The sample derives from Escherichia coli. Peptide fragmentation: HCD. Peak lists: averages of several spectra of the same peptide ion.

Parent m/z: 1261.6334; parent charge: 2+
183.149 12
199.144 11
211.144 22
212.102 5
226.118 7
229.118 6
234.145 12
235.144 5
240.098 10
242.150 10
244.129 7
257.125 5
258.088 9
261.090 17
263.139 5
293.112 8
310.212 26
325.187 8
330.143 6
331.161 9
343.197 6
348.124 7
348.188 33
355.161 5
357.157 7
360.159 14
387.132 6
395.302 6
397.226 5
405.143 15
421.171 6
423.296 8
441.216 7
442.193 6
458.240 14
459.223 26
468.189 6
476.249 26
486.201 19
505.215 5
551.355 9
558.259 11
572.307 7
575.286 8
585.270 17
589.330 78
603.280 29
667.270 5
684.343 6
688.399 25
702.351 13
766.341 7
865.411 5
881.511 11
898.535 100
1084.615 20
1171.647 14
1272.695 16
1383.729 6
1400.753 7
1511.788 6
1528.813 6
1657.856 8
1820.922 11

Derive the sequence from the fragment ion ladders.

The precursor is at m/z 1261.6334, its charge is 2+, and its neutral mass is 2521.252 Da.

y ladder, starting at 19.018 for water plus a proton, read from the C-terminus:
y2 234.145: +215.127 = a gap, perhaps K + S
y3 348.188: +114.043 = N
y4 476.249: +128.061 = Q
y5 589.330: +113.081 = L/I
y6 688.399: +99.069 = V
y8 898.535: +210.136 = a gap, perhaps L/I + P
y9 1084.615: +186.080 = W
y10 1171.647: +87.032 = S
y11 1272.695: +101.048 = T
y12 1400.753: +128.058 = Q
y13 1528.813: +128.060 = Q
y14 1657.856: +129.043 = E
y15 1820.922: +163.066 = Y
From: last y ion; to: whole peptide (MH+); difference: 701.34 = a gap, left open

For the b series, read from the N-terminus and start from a proton (1.007):
b2 199.144: +198.137 = perhaps V + V
b4 343.197: +144.053 = a gap, perhaps G + S
b6 603.280: +260.083 = a gap, perhaps E + M
b7 702.351: +99.071 = V
b8 865.411: +163.060 = Y

These singly charged ions give only part of the sequence: {198.137}{144.053}{260.083}VYEQQTSW{210.136}VLQN{215.127}. Read L as L or I.

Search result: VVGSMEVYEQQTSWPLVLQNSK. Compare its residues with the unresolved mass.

VV weighs 198.137, for the gap of 198.137.
GS weighs 144.053, for the gap of 144.053.
ME weighs 260.083, for the gap of 260.083.
PL weighs 210.137, for the gap of 210.136.
SK weighs 215.127, for the gap of 215.127.
Whole peptide: calculated 2521.252 Da, measured 2521.252.

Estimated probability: 0.99
Peak identities: 898.535 [y8] | 589.330 [y5] | 348.188 [y3] | 603.280 [b6] | 476.249 [y4] | 459.223 [y4-17] | 310.212 [int(PLV)] | 688.399 [y6] | 211.144 [int(PL)] | 1084.615 [y9] | 261.090 [int(ME)] | 585.270 [b6-18] | 1272.695 [y11] | 405.143 [int(GSME)] | 1171.647 [y10] | 458.240 [y4-18] | 360.159 [int(MEV)] | 702.351 [b7] | 183.149 [int(PL-28)] | 234.145 [y2] | 199.144 [b2] | 881.511 [y8-17] | 1820.922 [y15] | 242.150 [int(LQ)] | 331.161 [y3-17] | 551.355 [int(PLVLQ)] | 293.112 [int(YE)] | 423.296 [int(PLVL)] | 1657.856 [y14] | 325.187 [b4-18] | 575.286 [a6] | 572.307 [y5-17] | 1400.753 [y12] | 348.124 [int(SME)] | 226.118 [int(VGS-18)] | 244.129 [int(VGS)] | 343.197 [b4] | 1511.788 [y13-17] | 229.118 [int(EV)] | 421.171 [int(YEQ)] | 1528.813 [y13] | 1383.729 [y12-17] | 684.343 [b7-18] | 330.143 [int(QNS)] | 263.139 [int(VY)] | 397.226 [int(WPL)] | 257.125 [int(QQ)] | 865.411 [b8] | 235.144 [int(VY-28)]